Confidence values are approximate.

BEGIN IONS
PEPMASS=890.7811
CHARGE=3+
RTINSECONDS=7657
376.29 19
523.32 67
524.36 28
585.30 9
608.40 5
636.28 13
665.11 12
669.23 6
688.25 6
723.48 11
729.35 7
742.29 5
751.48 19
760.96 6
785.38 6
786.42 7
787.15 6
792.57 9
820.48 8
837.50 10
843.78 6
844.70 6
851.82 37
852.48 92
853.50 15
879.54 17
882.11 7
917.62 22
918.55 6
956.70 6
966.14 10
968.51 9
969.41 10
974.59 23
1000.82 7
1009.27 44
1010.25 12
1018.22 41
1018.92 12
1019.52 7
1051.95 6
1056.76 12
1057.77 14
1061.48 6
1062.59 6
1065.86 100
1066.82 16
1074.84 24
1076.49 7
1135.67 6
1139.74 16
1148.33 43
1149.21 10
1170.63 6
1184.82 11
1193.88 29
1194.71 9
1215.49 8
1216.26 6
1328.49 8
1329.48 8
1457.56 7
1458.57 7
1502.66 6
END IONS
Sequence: [TMT6plex]-ELQENQDEIENMMNSIFK[TMT6plex], confident, 99%
Formula: C108[13C]8H186N26[15N]2O39S2 | Calculated mass: 2669.3082 Da | Mass error: +4.9 ppm | Explained intensity: 55% | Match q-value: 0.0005 | From protein: Cohesin subunit SA-1 (Stag1, Q9D3E6) | Measured neutral mass: 2669.321 Da | Order not shown by the fragments: E1-E8
Explained peaks:
| m/z | ion |
|---|---|
| 376.29 | y1 |
| 523.32 | y2 |
| 524.36 | y2 13C |
| 636.28 | y3 |
| 665.11 | b9^2 |
| 723.48 | y4 |
| 786.42 | b11^2 |
| 820.48 | y5-17 |
| 837.50 | y5 |
| 851.82 | b12^2 |
| 917.62 | b13^2 |
| 968.51 | y6 |
| 974.59 | b14^2 |
| 1009.27 | b15-18^2 |
| 1018.22 | b15^2 |
| 1065.86 | b16-18^2 |
| 1074.84 | b16^2 |
| 1148.33 | b17^2 |
| 1215.49 | b8 |
| 1328.49 | b9 |
| 1329.48 | b9 13C |
| 1457.56 | b10 |
| 1458.57 | b10 13C |

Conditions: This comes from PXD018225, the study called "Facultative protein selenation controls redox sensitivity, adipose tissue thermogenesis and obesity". In terms of species, the sample is from Mus musculus. Enzymatic digestion was performed using trypsin. Note that the data were acquired on LTQ Orbitrap Velos with CID fragmentation. Fragment m/z values are accurate only to about 0.5.